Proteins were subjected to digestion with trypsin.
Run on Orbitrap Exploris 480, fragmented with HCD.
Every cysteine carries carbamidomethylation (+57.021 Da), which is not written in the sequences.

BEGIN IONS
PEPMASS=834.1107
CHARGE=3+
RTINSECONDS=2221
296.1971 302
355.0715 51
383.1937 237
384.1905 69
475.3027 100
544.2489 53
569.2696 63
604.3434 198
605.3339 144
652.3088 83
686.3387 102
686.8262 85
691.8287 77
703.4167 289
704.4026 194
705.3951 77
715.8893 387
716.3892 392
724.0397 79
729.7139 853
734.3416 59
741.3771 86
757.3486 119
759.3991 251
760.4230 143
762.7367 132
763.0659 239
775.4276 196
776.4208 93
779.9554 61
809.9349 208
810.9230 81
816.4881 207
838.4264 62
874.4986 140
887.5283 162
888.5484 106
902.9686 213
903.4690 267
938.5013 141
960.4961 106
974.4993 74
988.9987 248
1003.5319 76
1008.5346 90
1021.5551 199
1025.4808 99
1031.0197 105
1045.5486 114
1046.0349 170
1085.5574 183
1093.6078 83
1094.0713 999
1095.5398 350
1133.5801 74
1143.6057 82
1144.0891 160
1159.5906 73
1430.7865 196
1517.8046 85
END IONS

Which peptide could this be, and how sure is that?
LTVPLGDWTSPGGGFQAIVEATRK
Reliability: 99%

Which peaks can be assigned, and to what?
296.1971 b3-H2O
383.1937 internal PLGD
475.3027 y4
604.3434 y5
703.4167 y6
715.8893 y14^2
716.3892 y14^2 13C
729.7139 y21^3
759.3991 y15^2
762.7367 y22^3
763.0659 y22^3 13C
809.9349 y16^2
816.4881 y7
887.5283 y8
902.9686 y17^2
903.4690 y17^2 13C
960.4961 y18^2
988.9987 y19^2
1045.5486 y20^2
1085.5574 y21-NH3^2
1094.0713 y21^2
1143.6057 y22^2
1430.7865 y14
1517.8046 y15